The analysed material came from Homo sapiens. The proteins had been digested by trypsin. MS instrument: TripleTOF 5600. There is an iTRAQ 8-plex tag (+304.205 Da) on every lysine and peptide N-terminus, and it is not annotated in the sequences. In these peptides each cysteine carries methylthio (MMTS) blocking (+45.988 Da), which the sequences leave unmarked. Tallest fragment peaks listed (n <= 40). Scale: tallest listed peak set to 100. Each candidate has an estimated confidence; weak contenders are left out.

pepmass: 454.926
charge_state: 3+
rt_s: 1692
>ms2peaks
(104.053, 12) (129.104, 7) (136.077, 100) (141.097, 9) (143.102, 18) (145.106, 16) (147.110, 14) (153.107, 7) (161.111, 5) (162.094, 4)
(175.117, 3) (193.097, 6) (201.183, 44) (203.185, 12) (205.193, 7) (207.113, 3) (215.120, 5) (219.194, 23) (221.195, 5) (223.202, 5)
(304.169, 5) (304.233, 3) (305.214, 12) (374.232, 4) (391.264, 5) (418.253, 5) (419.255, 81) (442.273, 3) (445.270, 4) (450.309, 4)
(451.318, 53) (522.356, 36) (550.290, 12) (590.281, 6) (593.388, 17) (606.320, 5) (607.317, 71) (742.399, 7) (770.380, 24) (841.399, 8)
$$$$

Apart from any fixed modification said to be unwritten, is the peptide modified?
Nope.

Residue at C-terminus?
It is lysine (K).

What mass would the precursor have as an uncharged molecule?
The expression (m/z − 1.00728) × 3 evaluates to 1361.756 Da.

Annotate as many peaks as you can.
* 136.077 = imm. Y
* 419.255 = b1
* 607.317 = b3
* 451.318 = y1
* 522.356 = y2
* 770.380 = b4
* 593.388 = y3
* 550.290 = b2
* 104.053 = imm. M
* 305.214 = intact tag
* 391.264 = a1

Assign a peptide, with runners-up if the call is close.
NMGYAAK - 99%